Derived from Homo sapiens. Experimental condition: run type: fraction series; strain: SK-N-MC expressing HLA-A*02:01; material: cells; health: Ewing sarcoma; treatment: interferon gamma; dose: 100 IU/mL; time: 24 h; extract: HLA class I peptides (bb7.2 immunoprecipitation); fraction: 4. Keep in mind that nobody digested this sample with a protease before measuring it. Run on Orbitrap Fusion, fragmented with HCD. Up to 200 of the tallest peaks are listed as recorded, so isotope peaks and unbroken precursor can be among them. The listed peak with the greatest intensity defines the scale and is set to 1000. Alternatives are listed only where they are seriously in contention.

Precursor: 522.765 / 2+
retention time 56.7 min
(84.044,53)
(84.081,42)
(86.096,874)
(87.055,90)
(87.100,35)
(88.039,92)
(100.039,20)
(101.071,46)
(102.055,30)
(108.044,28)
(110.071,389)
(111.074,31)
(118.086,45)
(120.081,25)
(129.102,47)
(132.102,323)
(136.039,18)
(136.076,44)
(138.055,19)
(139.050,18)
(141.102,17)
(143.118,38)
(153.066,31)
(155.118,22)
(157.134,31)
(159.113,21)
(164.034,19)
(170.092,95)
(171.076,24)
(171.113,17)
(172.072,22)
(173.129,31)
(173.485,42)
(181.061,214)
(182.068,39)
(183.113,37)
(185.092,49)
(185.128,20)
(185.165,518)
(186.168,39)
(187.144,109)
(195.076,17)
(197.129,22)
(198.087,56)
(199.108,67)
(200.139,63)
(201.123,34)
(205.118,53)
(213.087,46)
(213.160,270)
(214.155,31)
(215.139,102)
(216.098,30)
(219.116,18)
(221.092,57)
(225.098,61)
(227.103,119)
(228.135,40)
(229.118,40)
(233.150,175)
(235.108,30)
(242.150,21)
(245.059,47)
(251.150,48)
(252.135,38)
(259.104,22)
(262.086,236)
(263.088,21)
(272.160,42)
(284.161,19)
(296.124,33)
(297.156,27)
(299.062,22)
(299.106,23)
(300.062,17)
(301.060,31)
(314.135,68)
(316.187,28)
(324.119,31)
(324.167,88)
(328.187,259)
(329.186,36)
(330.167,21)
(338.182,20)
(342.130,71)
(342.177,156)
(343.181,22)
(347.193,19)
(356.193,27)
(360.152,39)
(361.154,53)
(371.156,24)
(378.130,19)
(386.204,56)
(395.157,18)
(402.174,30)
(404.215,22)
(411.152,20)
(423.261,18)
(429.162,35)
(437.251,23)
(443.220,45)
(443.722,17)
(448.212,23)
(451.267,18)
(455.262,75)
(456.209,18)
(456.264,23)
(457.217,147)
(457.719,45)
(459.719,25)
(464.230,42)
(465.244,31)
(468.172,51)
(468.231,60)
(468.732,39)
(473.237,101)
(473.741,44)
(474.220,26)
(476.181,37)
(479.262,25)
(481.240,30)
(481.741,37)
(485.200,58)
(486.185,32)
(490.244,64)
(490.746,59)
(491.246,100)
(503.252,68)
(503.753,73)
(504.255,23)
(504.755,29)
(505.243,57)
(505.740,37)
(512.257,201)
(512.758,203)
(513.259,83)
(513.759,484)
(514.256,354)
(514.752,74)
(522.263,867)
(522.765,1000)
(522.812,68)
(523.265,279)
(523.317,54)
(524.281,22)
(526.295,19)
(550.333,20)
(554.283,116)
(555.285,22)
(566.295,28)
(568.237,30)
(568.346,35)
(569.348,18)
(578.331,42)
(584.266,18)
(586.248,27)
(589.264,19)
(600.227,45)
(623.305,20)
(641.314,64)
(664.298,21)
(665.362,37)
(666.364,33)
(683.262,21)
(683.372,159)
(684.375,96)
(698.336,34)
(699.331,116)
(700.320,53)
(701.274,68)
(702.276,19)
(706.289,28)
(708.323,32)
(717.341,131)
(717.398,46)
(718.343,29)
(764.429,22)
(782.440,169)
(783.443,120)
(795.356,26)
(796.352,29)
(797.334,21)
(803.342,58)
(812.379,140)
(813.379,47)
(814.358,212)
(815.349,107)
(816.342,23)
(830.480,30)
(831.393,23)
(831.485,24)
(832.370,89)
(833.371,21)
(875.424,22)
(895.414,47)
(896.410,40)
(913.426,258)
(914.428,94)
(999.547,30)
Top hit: VIDPESGNTL [0.99]
Elemental formula: C44H73N11O18; Monoisotopic mass: 1043.5135 Da; Source protein: 5'-AMP-activated protein kinase subunit gamma-1 (PRKAG1, P54619); Location: 155-164; Precursor neutral mass: 1043.515 Da
What each peak is: 84.044 = immonium E-H2O, 86.096 = immonium L/I, 87.055 = immonium N, 87.100 = immonium L/I iso1, 88.039 = immonium D, 102.055 = immonium E, 132.102 = y1, 172.072 = int. GN, 185.092 = int. DP-CO, 185.165 = a2, 186.168 = a2 iso1, 198.087 = int. NT-H2O, 199.108 = int. PE-CO, 201.123 = int. ID-CO, 213.087 = int. DP, 213.160 = b2, 215.139 = y2-H2O, 216.098 = int. NT, 227.103 = int. PE, 229.118 = int. ID, 233.150 = y2, 259.104 = int. SGN, 296.124 = int. PES-H2O, 314.135 = int. PES, 324.119 = int. DPE-H2O, 328.187 = b3, 329.186 = y3-H2O, 330.167 = y3-NH3, 342.130 = int. DPE, 347.193 = y3, 360.152 = int. SGNT, 371.156 = int. PESG, 386.204 = y4-H2O, 404.215 = y4, 429.162 = int. DPES, 473.237 = y5-H2O, 474.220 = y5-NH3, 485.200 = int. PESGN, 491.246 = y5, 513.759 = precursor-H2O++, 514.256 = precursor-H2O++ iso1, 522.765 = precursor++, 523.265 = precursor++ iso1, 554.283 = b5, 555.285 = b5 iso1, 586.248 = int. PESGNT, 623.305 = b6-H2O, 641.314 = b6, 698.336 = b7, 699.331 = y7-H2O, 700.320 = y7-NH3, 717.341 = y7, 718.343 = y7 iso1, 795.356 = b8-NH3, 812.379 = b8, 813.379 = b8 iso1, 814.358 = y8-H2O, 815.349 = y8-NH3, 832.370 = y8, 833.371 = y8 iso1, 895.414 = b9-H2O, 896.410 = b9-H2O iso1, 913.426 = b9, 914.428 = b9 iso1
Looks chimeric with: NM[Oxidation]VDIIHSV [z=2] - 118.086 = y1, 205.118 = y2, 262.086 = b2, 342.177 = y3, 361.154 = b3, 455.262 = y4, 476.181 = b4, 568.346 = y5, 589.264 = b5, 683.372 = y6, 782.440 = y7